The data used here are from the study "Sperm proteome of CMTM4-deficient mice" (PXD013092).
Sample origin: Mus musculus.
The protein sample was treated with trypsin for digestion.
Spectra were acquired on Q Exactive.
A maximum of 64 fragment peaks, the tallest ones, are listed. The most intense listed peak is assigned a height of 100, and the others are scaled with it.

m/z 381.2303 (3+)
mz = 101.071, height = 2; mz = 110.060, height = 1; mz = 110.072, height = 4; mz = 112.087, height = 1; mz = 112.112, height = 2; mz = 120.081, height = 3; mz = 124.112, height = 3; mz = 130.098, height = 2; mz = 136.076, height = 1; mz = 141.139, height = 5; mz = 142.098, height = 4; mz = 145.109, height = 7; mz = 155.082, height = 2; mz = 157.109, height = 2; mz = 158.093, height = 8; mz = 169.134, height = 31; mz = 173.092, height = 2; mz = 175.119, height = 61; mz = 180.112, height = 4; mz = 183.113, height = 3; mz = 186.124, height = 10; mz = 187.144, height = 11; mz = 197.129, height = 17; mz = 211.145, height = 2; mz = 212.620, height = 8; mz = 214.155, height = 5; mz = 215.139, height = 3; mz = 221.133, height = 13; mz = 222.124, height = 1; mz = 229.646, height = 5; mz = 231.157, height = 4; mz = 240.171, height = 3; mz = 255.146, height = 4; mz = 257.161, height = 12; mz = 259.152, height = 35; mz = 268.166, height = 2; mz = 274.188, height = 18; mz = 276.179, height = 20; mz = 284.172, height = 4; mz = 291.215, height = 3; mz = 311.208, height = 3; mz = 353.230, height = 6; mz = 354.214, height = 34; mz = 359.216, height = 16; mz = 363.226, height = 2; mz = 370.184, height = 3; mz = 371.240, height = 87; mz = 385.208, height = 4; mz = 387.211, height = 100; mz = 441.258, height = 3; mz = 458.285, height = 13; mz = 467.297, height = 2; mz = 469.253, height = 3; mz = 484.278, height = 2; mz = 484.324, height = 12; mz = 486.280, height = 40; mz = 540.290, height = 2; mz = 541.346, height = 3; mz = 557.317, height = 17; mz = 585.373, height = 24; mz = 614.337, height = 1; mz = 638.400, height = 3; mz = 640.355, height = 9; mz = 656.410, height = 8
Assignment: (itraq4)-NQVATLPVR 99%
Mods: an iTRAQ 4-plex tag on the N-terminus
Chemical formula: C47[13C]3H88N15[15N]O14
Calculated monoisotopic mass: 1140.6737 Da
Precursor mass error: -4.0 ppm
Matched intensity: 83%
Bonds covered: 8 of 8
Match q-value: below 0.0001
Measured neutral mass: 1140.669 Da
Residues whose order the peaks leave open: none
Peak annotations: 101.071 is Q immonium, 112.087 is R-NH3 immonium, 145.109 is tag ion, 155.082 is internal-AT-H2O, 157.109 is y1-H2O, 158.093 is y1-NH3, 169.134 is internal-PV-CO, 173.092 is internal-AT, 175.119 is y1, 186.124 is y3 2+, 187.144 is internal-TL-CO, 197.129 is internal-PV, 211.145 is internal-LP, 215.139 is internal-TL, 231.157 is a1, 257.161 is y2-NH3, 259.152 is b1, 274.188 is y2, 353.230 is y3-H2O, 354.214 is y3-NH3, 359.216 is a2, 370.184 is b2-NH3, 371.240 is y3, 387.211 is b2, 458.285 is a3, 467.297 is y4-NH3, 469.253 is b3-NH3, 484.324 is y4, 486.280 is b3, 540.290 is b4-NH3, 557.317 is b4, 585.373 is y5, 638.400 is y6-H2O, 640.355 is b5-H2O, 656.410 is y6